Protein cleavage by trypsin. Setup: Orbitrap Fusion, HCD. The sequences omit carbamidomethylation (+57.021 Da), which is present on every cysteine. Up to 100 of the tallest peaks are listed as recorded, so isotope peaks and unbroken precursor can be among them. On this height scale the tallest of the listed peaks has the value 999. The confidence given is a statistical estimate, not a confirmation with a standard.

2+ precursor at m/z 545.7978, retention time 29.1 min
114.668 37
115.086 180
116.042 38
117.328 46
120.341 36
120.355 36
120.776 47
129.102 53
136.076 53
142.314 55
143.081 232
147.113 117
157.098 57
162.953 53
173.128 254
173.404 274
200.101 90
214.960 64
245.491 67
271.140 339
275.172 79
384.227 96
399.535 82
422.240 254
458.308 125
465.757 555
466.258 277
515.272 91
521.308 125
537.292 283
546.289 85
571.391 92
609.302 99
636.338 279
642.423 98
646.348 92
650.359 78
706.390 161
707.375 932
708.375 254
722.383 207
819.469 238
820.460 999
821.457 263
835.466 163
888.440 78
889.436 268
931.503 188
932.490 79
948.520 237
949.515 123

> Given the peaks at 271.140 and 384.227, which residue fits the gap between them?
Taking the difference yields 113.087, in agreement with leucine or isoleucine (L/I), residue mass 113.084.

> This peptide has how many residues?
It has 10 residues.

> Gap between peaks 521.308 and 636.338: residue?
Peak-to-peak difference 115.030; matches asparagine (N) with deamidation, residue mass 115.027.

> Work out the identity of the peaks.
115.086 a2 | 129.102 y1-H2O | 143.081 b2 | 147.113 y1 | 271.140 b3 | 275.172 y2 | 384.227 b4 | 422.240 y3 | 521.308 y4 | 537.292 precursor-NH3++ | 636.338 y5 | 707.375 y6 | 708.375 y6 iso1 | 820.460 y7 | 821.457 y7 iso1 | 931.503 y8-NH3 | 948.520 y8 | 949.515 y8 iso1

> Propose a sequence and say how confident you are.
AAQLAN(deam)VFQK
Confidence in the match: very strong, 99%

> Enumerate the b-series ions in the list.
b2, b3 and b4.

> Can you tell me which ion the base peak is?
The annotation at m/z 820.460 is y7, which stands for the last 7 residues (LANVFQK), charge 1+.

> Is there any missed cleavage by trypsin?
No missed cleavages.

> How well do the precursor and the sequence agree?
The calculated m/z is 545.7982, so the error is -0.7 ppm.